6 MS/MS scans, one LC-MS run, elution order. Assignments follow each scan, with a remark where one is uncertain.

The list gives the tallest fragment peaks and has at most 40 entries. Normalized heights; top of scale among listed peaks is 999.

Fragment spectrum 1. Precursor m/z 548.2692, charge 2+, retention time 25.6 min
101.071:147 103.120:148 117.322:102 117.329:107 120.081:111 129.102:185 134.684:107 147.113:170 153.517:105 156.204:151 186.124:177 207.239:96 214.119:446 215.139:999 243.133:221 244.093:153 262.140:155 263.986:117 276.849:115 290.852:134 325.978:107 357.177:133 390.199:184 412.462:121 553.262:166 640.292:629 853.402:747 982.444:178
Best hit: IENVSYQDK
Estimated probability: 0.99
Intensity explained: 76%
Protein match: Neural cell adhesion molecule L1-like protein (CHL1, O00533)
Fragment ions:
ion	m/z
y1	147.113
y2	262.140
y3	390.199
y4	553.262
y5	640.292
y7	853.402
y8	982.444
b2	243.133
b3	357.177
y1-H2O	129.102
a2	215.139
int(NV-CO)	186.124
int(NV)	214.119
int(EN)	244.093
imm Q	101.071

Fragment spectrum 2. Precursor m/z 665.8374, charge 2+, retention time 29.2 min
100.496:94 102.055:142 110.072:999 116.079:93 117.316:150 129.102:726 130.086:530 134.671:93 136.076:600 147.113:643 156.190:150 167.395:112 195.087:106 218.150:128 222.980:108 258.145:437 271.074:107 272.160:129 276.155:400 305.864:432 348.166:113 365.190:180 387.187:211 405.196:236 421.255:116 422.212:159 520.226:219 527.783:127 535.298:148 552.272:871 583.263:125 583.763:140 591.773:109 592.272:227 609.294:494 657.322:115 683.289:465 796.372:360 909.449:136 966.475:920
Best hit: INHGILYDEEK
Estimated probability: 0.99
Intensity explained: 80%
Fragment ions:
ion	m/z
y1	147.113
y2	276.155
y3	405.196
y4	520.226
y5	683.289
y6	796.372
y7	909.449
y8	966.475
y9++	552.272
y10++	609.294
b3	365.190
b4	422.212
b5	535.298
y1-H2O	129.102
y1-NH3	130.086
y2-H2O	258.145
y3-H2O	387.187
b3-NH3	348.166
precursor-NH3++	657.322
int(HG)	195.087
int(HGIL)	421.255
imm E	102.055
imm H	110.072
imm Y	136.076

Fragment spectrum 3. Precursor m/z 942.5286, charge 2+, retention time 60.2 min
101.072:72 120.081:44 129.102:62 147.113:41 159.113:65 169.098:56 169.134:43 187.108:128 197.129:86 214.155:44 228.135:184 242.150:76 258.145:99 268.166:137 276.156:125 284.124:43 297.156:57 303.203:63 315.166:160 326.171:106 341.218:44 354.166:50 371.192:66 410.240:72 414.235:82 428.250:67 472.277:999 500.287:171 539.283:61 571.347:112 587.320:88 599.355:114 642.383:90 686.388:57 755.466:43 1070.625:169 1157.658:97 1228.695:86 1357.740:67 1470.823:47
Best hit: VSVQLEASPAFLAVPVEK
Estimated probability: 0.99
Intensity explained: 90%
Protein match: Alpha-2-macroglobulin (A2M, P01023)
Fragment ions:
ion	m/z
y1	147.113
y2	276.156
y4	472.277
y5	571.347
y6	642.383
y7	755.466
y10	1070.625
y11	1157.658
y12	1228.695
y13	1357.740
y14	1470.823
b2	187.108
b4	414.235
y1-H2O	129.102
y2-H2O	258.145
b2-H2O	169.098
b3-H2O	268.166
a2	159.113
int(VP-CO)	169.134
int(VP)	197.129
int(QL-CO)	214.155
int(VQ)	228.135
int(QL)	242.150
int(SVQ-H2O)	297.156
int(SVQ)	315.166
int(PVE)	326.171
int(VQL)	341.218
int(QLE)	371.192
int(SVQL)	428.250
int(PAFLA)	500.287
int(PAFLAV)	599.355
imm Q	101.072
imm F	120.081

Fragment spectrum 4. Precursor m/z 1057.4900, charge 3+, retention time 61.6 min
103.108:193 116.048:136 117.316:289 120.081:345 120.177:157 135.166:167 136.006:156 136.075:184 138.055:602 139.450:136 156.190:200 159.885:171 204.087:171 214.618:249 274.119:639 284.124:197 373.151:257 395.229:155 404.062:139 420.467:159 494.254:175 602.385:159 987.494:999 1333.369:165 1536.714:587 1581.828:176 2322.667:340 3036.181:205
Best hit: no peptide assigned

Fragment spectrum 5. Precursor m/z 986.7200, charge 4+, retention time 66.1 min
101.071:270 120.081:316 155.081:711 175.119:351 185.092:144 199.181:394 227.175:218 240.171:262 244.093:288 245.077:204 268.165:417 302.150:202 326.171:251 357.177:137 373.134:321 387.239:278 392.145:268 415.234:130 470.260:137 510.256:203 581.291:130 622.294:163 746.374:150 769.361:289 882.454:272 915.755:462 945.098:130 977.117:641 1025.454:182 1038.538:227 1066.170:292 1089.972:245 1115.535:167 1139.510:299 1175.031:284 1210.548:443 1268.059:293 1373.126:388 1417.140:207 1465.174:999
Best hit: LLQDEFPGIPSPLDAAVECHRGECQAEGVLFFQGDR
Estimated probability: 0.60
Fragment ions:
ion	m/z
y1	175.119
y5	622.294
y6	769.361
y7	882.454
y9	1038.538
b2	227.175
b4	470.260
b6	746.374
b5-H2O	581.291
a2	199.181
int(PGI)	268.165
int(FPG)	302.150
int(PLD)	326.171
int(LQD)	357.177
int(QDE)	373.134
int(DEF)	392.145
int(FPGI)	415.234
int(PSPLD)	510.256
imm Q	101.071
imm F	120.081

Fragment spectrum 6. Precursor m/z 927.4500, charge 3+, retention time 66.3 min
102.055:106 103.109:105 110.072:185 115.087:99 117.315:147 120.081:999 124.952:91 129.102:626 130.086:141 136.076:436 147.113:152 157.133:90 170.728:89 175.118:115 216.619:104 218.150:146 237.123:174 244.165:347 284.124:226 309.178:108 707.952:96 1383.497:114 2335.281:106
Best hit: unassigned

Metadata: The sample was taken from Homo sapiens. Experimental condition: material: cerebrospinal fluid. The enzyme used for digestion was trypsin. The instrument used was Q Exactive HF.